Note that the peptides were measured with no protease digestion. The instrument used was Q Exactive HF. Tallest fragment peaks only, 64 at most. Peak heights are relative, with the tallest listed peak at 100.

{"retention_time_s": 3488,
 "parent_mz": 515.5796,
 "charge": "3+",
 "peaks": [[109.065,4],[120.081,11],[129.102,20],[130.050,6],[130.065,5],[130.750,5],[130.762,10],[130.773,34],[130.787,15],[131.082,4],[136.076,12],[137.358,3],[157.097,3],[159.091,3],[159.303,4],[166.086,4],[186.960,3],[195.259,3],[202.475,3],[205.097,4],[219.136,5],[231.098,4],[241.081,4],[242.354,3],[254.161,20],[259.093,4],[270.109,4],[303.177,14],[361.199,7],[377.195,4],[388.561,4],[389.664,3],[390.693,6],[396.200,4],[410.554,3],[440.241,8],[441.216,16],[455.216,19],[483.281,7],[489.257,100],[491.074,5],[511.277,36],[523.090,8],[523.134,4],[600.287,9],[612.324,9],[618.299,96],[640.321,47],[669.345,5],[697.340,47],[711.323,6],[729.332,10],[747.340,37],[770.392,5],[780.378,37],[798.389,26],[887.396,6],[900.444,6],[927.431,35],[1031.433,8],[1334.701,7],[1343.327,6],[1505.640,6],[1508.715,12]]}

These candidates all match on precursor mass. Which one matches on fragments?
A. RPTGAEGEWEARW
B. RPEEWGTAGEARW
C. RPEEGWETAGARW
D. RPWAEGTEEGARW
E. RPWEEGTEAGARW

Answer: D

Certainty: firm
Annotated peaks:
| m/z | ion |
|---|---|
| 159.091 | immonium W |
| 205.097 | y1 |
| 231.098 | int TE |
| 241.081 | int EE-H2O |
| 254.161 | b2 |
| 259.093 | int EE |
| 361.199 | y2 |
| 390.693 | b7-H2O²⁺ |
| 440.241 | b3 |
| 455.216 | b8-H2O²⁺ |
| 483.281 | a4 |
| 489.257 | y4 |
| 511.277 | b4 |
| 600.287 | y5-H2O |
| 612.324 | a5 |
| 618.299 | y5 |
| 640.321 | b5 |
| 669.345 | a6 |
| 697.340 | b6 |
| 729.332 | y6-H2O |
| 747.340 | y6 |
| 770.392 | a7 |
| 780.378 | b7-H2O |
| 798.389 | b7 |
| 887.396 | y8-H2O |
| 927.431 | b8 |